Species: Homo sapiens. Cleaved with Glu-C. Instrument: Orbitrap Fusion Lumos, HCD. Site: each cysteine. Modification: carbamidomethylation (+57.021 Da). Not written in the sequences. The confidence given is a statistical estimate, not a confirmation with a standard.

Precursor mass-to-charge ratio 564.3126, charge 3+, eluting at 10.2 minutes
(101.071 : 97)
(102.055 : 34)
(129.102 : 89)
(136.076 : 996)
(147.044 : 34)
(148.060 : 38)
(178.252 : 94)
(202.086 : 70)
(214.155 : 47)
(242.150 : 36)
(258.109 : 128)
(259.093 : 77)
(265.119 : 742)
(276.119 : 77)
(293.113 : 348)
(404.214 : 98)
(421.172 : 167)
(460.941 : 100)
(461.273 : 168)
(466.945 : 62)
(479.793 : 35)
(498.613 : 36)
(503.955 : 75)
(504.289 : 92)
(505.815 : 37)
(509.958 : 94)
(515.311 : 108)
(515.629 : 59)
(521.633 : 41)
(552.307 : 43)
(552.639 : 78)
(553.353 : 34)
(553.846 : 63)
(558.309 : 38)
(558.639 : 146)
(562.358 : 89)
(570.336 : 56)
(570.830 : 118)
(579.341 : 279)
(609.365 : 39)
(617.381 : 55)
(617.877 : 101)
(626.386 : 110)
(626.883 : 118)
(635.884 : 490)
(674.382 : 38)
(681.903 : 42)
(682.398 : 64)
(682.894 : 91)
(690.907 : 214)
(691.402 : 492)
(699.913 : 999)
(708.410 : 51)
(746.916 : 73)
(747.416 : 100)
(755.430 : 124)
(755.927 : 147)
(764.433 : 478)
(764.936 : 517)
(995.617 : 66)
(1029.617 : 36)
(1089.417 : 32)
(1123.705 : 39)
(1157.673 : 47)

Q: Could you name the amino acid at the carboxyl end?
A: The residue is glutamate (E).

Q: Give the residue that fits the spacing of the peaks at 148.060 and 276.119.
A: Here the gap is 128.059, a match for glutamine (Q) with its residue mass of 128.059.

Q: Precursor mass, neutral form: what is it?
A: Applying (m/z − 1.00728) × 3 yields 1689.916 Da.

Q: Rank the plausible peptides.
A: YEQIQAKRAAKKQE
Conf.: very high

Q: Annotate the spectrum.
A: 101.071 = immonium Q, 102.055 = immonium E, 136.076 = immonium Y, 148.060 = y1+, 214.155 = internal-QI-CO, 242.150 = internal-QI, 258.109 = y2-H2O+, 259.093 = y2-NH3+, 265.119 = a2+, 276.119 = y2+, 293.113 = b2+, 404.214 = y3+, 421.172 = b3+, 466.945 = y12+++, 479.793 = y8++, 509.958 = y13+++, 515.311 = y9++, 558.309 = parent-H2O+++, 558.639 = parent-NH3+++, 570.336 = y10-H2O++, 570.830 = y10-NH3++, 579.341 = y10++, 626.883 = y11-H2O++, 635.884 = y11++, 674.382 = y6+, 690.907 = y12-H2O++, 691.402 = y12-NH3++, 699.913 = y12++, 708.410 = b12++, 755.430 = y13-H2O++, 755.927 = y13-NH3++, 764.433 = y13++, 764.936 = y13++ isotope, 1029.617 = y9+, 1157.673 = y10+